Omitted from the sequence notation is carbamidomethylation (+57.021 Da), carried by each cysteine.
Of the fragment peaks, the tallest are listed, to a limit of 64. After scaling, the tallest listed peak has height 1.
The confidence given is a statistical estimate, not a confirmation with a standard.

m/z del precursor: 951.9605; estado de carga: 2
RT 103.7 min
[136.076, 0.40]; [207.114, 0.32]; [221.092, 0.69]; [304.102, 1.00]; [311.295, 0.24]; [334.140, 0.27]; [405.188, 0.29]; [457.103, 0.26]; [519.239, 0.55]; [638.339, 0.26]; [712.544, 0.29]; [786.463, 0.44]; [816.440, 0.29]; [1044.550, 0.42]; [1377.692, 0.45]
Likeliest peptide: YGASFGEFIDK[+56.0262]LNEEK, 40%
Fragment annotation:
Imm-Y: 136.076
b2: 221.092
internal FGE: 334.140
y4: 519.239
y6: 816.440
y8: 1044.550
y11: 1377.692

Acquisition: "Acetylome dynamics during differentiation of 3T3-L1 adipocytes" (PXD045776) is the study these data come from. The sample was taken from Mus musculus. Sample conditions: strain: 3T3-L1; material: differentiating adipocyte cells; extract: acetyl-lysine peptide immunoaffinity enrichment. The proteins had been digested by trypsin. Mass spectrometer used: Q Exactive HF.